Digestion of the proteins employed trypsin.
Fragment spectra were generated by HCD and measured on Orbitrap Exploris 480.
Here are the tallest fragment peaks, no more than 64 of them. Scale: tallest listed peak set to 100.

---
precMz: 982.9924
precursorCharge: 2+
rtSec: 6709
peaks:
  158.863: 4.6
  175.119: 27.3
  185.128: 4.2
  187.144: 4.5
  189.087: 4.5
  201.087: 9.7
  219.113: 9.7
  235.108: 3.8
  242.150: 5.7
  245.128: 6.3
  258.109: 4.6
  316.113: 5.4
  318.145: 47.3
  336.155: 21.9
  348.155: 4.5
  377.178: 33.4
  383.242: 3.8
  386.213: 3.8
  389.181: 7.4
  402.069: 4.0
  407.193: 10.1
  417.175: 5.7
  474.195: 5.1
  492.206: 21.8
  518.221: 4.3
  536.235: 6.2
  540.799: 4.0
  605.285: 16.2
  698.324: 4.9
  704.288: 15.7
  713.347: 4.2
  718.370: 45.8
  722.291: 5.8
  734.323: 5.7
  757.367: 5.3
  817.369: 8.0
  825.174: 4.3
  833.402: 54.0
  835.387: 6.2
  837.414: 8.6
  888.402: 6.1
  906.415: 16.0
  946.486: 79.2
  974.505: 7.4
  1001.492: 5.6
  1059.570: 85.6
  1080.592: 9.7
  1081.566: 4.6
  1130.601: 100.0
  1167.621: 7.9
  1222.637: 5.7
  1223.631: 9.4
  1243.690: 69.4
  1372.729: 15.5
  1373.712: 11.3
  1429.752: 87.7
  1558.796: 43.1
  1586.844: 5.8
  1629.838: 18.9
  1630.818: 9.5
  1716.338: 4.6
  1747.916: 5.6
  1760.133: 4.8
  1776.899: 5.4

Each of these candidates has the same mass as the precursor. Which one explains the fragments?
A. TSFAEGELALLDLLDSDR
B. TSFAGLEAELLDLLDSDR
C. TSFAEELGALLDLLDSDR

A
The number of matched b and y ions is 22 for A, 15 for B and 19 for C.

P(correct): 0.99
Peak assignments: 175.12 -> y1; 185.13 -> int. LA; 189.09 -> b2; 201.09 -> int. AE; 219.11 -> int. FA; 235.11 -> int. SF; 258.11 -> int. AEG; 316.11 -> int. EGE; 318.15 -> b3-H2O; 336.16 -> b3; 348.16 -> int. FAE; 377.18 -> y3; 389.18 -> b4-H2O; 407.19 -> b4; 474.20 -> y4-H2O; 492.21 -> y4; 518.22 -> b5-H2O; 536.24 -> b5; 605.29 -> y5; 704.29 -> b7-H2O; 718.37 -> y6; 722.29 -> b7; 817.37 -> b8-H2O; 833.40 -> y7; 835.39 -> b8; 888.40 -> b9-H2O; 906.42 -> b9; 946.49 -> y8; 1001.49 -> b10-H2O; 1059.57 -> y9; 1130.60 -> y10; 1243.69 -> y11; 1372.73 -> y12; 1429.75 -> y13; 1558.80 -> y14; 1629.84 -> y15; 1776.90 -> y16